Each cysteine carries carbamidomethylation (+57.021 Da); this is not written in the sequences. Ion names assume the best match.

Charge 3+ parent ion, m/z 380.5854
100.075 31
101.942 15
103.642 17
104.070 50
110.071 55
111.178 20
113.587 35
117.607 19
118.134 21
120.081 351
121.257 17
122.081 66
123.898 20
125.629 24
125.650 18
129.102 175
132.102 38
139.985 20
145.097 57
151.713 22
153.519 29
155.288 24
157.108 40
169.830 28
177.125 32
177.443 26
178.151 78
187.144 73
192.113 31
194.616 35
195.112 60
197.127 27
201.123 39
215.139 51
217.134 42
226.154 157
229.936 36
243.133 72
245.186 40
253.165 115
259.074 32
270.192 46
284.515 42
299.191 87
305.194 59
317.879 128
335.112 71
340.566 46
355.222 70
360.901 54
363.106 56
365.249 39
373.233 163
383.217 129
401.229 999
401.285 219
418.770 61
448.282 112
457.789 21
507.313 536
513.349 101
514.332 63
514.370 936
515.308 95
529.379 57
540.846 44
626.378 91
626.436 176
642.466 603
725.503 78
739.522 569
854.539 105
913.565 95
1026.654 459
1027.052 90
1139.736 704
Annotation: 120.081 (immonium F) | 132.102 (y1) | 192.113 (b3-18(2+)) | 226.154 (internal PK) | 245.186 (y2) | 270.192 (internal LR) | 373.233 (a3) | 383.217 (b3-18) | 401.229 (b3) | 401.285 (y3) | 448.282 (b7(2+)) | 514.370 (y4) | 626.378 (b5) | 642.466 (y5) | 739.522 (y6) | 1139.736 (precursor)
Proposed sequence: RPFPKLRIL [secure, 99%]
PTMs: none; Elemental formula: C55H94N16O10; Error: +0.4 ppm; Matched intensity: 56%; Backbone bonds with an ion: 6 of 8; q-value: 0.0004; Measured neutral mass: 1138.734 Da

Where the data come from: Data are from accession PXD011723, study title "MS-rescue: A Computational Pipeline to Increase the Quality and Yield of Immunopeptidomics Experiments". Taxonomy: Homo sapiens. The peptides were not produced by a protease digestion step. Instrument = Orbitrap Fusion Lumos.